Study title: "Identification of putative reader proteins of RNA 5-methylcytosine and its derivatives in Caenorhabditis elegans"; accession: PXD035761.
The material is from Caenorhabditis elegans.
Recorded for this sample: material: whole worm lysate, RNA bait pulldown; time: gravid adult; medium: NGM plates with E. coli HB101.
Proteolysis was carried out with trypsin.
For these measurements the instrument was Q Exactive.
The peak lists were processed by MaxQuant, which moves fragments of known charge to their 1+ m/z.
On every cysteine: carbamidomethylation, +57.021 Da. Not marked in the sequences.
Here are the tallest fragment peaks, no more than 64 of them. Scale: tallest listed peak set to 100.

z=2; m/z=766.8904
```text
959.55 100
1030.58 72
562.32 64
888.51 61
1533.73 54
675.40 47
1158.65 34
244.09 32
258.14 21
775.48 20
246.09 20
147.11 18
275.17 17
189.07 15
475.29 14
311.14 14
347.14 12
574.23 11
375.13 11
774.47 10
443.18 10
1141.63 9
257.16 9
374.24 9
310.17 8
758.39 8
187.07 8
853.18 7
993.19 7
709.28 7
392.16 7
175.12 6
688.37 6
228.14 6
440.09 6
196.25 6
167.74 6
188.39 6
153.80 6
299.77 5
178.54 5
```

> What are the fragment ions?
959.55 y9, 1030.58 y10, 562.32 y5, 888.51 y8, 675.40 y6, 1158.65 y11, 244.09 internal GGE, 258.14 y2-NH3, 246.09 b3, 147.11 y1, 275.17 y2, 189.07 b2, 475.29 y4, 347.14 a4, 574.23 b6, 375.13 b4, 774.47 y7, 1141.63 y11-NH3, 257.16 y2-H2O, 374.24 y3, 187.07 internal GE, 228.14 internal VQ

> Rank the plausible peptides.
MGGEQAANVLSTVQK
Certainty: secure, 99%

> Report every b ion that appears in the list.
b2, b3, b4 and b6.

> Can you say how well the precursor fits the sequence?
The error is -0.1 ppm, given a calculated m/z of 766.8905.

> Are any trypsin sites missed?
There are none.

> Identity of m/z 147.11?
m/z 147.11 corresponds to y1, i.e. the last residue (K), charge 1+.